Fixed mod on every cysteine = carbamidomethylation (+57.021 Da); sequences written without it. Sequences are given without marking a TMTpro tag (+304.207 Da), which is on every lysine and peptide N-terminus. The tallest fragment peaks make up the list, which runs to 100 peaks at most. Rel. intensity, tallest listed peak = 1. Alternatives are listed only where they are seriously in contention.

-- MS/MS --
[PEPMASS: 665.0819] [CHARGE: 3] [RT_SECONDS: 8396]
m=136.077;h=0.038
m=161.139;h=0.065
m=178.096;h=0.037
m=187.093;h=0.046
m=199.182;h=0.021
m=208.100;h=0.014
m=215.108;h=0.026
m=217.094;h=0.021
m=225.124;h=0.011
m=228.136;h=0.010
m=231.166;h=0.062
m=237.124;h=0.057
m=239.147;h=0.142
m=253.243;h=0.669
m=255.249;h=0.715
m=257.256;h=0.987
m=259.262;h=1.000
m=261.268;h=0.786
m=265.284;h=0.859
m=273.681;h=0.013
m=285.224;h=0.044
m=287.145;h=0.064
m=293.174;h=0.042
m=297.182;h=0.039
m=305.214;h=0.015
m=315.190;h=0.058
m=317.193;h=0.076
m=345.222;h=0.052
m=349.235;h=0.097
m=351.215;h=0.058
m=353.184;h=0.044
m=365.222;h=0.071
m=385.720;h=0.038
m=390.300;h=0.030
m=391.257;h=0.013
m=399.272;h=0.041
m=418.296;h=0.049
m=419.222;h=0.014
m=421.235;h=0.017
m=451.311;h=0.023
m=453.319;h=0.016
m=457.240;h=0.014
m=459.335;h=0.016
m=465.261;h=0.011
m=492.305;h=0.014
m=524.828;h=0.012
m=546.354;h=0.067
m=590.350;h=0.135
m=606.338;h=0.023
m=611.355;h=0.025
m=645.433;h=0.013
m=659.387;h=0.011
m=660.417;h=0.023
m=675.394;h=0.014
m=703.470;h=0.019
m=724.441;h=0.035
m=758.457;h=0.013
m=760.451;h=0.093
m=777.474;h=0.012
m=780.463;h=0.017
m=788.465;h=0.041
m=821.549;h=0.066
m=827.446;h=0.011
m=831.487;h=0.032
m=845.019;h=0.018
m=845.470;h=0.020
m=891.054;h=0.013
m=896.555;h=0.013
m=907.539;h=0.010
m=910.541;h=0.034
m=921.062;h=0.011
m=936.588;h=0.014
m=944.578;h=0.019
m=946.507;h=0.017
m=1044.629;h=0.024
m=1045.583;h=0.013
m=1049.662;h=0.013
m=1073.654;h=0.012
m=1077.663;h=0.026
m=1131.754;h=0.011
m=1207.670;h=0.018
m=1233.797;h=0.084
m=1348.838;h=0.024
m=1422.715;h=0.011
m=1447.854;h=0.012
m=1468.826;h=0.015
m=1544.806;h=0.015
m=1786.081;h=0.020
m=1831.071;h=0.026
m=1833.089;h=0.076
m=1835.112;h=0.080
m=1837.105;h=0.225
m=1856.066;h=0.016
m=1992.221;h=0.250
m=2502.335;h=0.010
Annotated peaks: tag ion = 305.214; a1 = 390.300; b1 = 418.296; b2 = 546.354; b3 = 645.433; y3-NH3 = 703.470; y10²⁺ = 724.441; b4 = 760.451; y11²⁺ = 788.465; y4 = 821.549; b5 = 831.487; y5 = 936.588; b6 = 944.578; y6 = 1049.662; y8 = 1233.797; y9 = 1348.838; y10 = 1447.854
Call: LQVDALIDTIKR
Confidence in the match: good
Modified residues: only the fixed ones
Chemical formula: C77[13C]14H159N19[15N]4O25
Monoisotopic mass: 1992.2229 Da
Error: +0.5 ppm
Intensity explained: 8%
Bonds covered: 8 of 11
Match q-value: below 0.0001
Observed mass: 1992.224 Da

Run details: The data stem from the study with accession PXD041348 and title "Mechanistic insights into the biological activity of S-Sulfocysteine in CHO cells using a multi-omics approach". Sample from Cricetulus griseus. Recorded for this sample: run type: fraction series; strain: CHO-K1 GS; material: cells; extract: tryptic peptides, high pH reversed-phase fraction; fraction: fraction 4. Proteolytic enzyme: trypsin. Recorded on timsTOF Pro.